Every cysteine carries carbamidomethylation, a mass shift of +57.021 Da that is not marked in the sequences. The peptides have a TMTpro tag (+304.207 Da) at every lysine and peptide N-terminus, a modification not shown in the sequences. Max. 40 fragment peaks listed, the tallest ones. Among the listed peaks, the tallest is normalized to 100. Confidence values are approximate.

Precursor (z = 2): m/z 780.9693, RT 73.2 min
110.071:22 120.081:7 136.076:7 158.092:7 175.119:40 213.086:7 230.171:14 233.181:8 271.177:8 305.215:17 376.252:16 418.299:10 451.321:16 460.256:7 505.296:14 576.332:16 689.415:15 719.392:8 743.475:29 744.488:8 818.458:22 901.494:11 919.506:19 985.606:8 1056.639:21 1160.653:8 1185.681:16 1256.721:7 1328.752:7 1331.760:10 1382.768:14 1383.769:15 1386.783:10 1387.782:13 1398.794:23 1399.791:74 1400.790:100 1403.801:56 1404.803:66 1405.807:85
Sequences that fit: {"AEALETLQIIR": 0.99}
Mods: only the fixed ones | Molecular formula: C63[13C]7H122N16[15N]2O21 | Monoisotopic mass: 1559.9207 Da | Matched intensity: 31% | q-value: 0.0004 | Protein: DNA repair protein RAD51 homolog 3 (RAD51C, O43502) | Residues: 55-65 | Taxon: Homo sapiens
Peak annotations: y1 at 175.119, y6 at 743.475, b5 at 818.458, y9 at 1056.639, b6 at 919.506, intact tag at 305.215, b1 at 376.252, b3 at 576.332, y10 at 1185.681, b4 at 689.415, b2 at 505.296, b6-H2O at 901.494, y8 at 985.606, b8 at 1160.653, y2-NH3 at 271.177, y1-NH3 at 158.092

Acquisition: Sample origin: Homo sapiens. Sample details: material: cells. Digestion enzyme: trypsin. Precursor fragmentation: HCD.